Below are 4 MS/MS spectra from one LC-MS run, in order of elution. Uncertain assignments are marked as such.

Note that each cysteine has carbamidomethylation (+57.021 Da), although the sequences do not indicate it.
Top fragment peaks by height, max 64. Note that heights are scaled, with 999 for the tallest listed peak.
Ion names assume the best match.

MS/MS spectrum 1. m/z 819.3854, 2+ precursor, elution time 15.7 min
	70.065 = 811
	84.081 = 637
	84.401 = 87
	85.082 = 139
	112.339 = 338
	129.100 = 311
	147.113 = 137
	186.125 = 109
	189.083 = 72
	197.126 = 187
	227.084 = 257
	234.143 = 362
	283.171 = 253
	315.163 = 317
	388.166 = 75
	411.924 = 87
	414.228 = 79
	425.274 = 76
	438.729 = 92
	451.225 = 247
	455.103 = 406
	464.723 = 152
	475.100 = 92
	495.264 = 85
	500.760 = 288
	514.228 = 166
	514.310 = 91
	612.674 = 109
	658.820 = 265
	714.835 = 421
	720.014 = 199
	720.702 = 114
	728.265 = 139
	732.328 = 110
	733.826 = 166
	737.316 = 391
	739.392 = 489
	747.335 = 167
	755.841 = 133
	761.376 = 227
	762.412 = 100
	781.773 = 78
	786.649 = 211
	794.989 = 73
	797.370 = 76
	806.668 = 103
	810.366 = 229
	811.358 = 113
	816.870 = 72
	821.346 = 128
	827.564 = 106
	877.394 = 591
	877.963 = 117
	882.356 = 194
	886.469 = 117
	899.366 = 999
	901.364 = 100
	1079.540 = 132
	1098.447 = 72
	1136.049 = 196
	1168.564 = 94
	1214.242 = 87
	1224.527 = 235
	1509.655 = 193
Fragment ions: 70.065 is imm(P) | 84.081 is imm(K-NH3) | 129.100 is y(1)-H2O | 147.113 is y(1) | 186.125 is b(2) | 234.143 is y(2) | 315.163 is b(3) | 414.228 is b(4) | 737.316 is b(14)-H2O²⁺ | 761.376 is b(7) | 810.366 is precursor-H2O²⁺ | 877.394 is y(8) | 1224.527 is y(11) | 1509.655 is y(14)
Top hit: KGEVPIDPPTGMCSK, carrying a sodium ion in place of a proton (+21.982 Da) at an undetermined site (probable)

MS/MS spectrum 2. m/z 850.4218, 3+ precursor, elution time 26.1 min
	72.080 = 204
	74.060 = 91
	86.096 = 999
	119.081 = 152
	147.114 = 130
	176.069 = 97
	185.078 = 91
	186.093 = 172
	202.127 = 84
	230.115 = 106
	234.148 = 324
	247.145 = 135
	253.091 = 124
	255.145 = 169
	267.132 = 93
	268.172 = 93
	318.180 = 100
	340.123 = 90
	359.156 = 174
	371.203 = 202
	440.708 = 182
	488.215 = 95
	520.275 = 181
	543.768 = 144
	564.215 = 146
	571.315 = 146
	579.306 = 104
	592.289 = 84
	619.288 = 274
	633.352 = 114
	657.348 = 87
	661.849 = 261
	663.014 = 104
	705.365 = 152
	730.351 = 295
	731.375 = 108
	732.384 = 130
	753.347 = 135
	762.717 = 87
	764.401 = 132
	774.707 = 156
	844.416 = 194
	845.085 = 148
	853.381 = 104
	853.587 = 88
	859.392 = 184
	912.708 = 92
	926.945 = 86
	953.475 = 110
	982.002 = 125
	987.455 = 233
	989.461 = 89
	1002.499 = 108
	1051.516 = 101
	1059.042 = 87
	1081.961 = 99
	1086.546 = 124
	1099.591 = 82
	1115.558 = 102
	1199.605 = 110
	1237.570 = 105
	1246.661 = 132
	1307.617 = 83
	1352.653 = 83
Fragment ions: no assignments
Top hit: unknown

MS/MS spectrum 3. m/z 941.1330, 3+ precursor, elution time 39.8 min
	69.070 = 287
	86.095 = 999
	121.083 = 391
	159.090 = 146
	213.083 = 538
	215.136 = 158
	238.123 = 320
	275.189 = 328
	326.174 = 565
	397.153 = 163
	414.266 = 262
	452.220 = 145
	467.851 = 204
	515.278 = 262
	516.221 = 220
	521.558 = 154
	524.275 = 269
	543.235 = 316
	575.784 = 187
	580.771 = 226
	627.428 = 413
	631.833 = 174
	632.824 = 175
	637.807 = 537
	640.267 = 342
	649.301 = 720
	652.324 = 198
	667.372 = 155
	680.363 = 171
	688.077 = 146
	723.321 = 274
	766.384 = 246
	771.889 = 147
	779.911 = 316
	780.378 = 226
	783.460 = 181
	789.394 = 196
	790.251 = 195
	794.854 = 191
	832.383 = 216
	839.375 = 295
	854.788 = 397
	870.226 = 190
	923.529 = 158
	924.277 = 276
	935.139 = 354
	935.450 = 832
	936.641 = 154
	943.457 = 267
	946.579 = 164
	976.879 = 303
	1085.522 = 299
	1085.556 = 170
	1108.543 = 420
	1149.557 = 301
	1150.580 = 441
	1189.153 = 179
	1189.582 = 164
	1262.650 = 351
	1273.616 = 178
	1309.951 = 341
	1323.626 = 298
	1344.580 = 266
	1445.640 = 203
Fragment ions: 86.095 is imm(L/I) | 524.275 is y(4) | 543.235 is b(9)-H2O²⁺ | 631.833 is y(10)²⁺ | 652.324 is y(5) | 780.378 is b(13)²⁺ | 789.394 is y(6) | 935.139 is precursor-H2O³⁺ | 935.450 is precursor-NH3³⁺ | 943.457 is b(16)²⁺ | 1085.522 is b(18)²⁺ | 1149.557 is y(9) | 1189.582 is y(19)²⁺ | 1262.650 is y(10)
Top hit: [Carbamyl]-AELSQMERDLETIINVFHQYSVR (unlikely) / [Carbamyl]-AELSQMERDIETIINVFHQYSVR (unlikely)

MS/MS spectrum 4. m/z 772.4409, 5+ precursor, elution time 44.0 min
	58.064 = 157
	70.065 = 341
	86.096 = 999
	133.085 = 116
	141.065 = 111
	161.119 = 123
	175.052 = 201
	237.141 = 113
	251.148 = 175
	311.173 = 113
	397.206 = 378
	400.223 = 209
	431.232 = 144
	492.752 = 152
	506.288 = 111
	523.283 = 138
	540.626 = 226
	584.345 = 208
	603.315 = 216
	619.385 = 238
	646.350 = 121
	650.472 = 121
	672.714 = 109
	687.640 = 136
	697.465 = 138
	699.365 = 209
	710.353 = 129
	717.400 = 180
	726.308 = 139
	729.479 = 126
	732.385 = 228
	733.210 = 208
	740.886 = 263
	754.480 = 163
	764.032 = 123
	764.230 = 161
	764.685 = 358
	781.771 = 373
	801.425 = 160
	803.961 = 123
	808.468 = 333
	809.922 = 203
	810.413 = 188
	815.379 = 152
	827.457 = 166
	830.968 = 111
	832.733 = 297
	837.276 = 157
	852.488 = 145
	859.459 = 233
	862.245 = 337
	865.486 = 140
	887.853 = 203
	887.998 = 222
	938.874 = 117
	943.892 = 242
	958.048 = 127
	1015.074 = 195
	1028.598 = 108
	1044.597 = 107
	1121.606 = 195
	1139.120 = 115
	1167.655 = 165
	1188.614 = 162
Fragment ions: no assignments
Top hit: none found

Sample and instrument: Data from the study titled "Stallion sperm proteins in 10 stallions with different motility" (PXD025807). Sample source (organism): Equus caballus. Experimental condition: material: spermatozoa; method: reversed-phase UHPLC, positive ESI, Q-TOF, auto MS/MS, label-free. Proteins were digested with trypsin. These are CID spectra.